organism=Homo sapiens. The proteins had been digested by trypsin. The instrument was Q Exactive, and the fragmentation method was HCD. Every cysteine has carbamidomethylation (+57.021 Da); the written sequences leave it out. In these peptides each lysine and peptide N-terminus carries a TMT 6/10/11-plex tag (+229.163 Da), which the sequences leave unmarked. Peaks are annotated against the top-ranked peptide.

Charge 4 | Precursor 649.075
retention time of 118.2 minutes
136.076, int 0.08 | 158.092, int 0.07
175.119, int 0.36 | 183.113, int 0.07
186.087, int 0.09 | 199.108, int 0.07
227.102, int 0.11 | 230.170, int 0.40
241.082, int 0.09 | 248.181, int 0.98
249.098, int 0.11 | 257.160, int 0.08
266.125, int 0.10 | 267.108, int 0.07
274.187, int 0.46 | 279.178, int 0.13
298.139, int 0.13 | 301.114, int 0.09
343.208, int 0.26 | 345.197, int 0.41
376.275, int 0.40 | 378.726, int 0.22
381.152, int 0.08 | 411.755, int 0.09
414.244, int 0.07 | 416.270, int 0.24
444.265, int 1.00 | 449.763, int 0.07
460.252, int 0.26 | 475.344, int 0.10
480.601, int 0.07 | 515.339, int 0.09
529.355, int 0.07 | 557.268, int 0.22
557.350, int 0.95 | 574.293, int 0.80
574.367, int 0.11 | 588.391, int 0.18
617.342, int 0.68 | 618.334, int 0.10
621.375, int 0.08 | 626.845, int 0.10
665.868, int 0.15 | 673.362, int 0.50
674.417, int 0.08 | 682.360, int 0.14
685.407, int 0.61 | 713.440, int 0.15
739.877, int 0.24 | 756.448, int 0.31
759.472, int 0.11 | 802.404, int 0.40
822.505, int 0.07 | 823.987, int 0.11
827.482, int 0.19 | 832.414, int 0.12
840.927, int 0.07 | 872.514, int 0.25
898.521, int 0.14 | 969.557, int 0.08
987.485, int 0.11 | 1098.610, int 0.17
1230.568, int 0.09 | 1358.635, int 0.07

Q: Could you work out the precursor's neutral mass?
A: It comes to 2592.271 Da, via (m/z − 1.00728) × 4.

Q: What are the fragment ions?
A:
175.119  y1
274.187  y2
460.252  y4
574.293  y5
673.362  y6
802.404  y7
987.485  y9
1230.568  y11
1358.635  y12
345.197  b1
444.265  b2
557.350  b3
685.407  b4
756.448  b5
827.482  b6
898.521  b7
969.557  b8
618.334  b10(2+)
682.360  b11(2+)
739.877  b12(2+)
832.414  b14(2+)
158.092  y1-NH3
257.160  y2-NH3
557.268  y5-NH3
416.270  a2
529.355  a3
186.087  internal QG
249.098  internal EH-H2O
266.125  internal HQ
267.108  internal EH
301.114  internal DQG
381.152  internal HQD
230.170  cleaved tag

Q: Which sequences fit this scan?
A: DVLQAAAAEHQDQGQEVNGEVR [very high]

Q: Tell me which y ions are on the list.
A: y1, y2, y4, y5, y6, y7, y9, y11 and y12.

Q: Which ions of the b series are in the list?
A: b1, b2, b3, b4, b5, b6, b7, b8, b10, b11, b12 and b14.